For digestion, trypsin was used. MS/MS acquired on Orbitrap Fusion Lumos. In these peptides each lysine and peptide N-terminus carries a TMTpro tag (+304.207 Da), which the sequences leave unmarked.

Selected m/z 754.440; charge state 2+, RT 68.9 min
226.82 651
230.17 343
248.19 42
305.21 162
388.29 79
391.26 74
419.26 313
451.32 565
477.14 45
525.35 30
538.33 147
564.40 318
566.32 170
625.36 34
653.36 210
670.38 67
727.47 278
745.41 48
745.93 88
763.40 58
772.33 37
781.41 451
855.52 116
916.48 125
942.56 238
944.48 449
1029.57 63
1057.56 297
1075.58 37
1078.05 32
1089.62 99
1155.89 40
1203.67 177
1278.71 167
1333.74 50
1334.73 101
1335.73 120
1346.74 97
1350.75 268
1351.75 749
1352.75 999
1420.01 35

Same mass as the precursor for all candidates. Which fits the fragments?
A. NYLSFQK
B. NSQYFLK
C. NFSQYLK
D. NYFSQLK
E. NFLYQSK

Choice C (NFSQYLK).

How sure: 0.99
Ions assigned: y1 at 451.32; b4 at 781.41; b5 at 944.48; y2 at 564.40; b1 at 419.26; b6 at 1057.56; y3 at 727.47; y5 at 942.56; b3 at 653.36; b2 at 566.32; tag ion at 305.21; a2 at 538.33; a5 at 916.48; y4 at 855.52; y6 at 1089.62; p-NH3(2+) at 745.93; a1 at 391.26; a6 at 1029.57; b4-H2O at 763.40; a3 at 625.36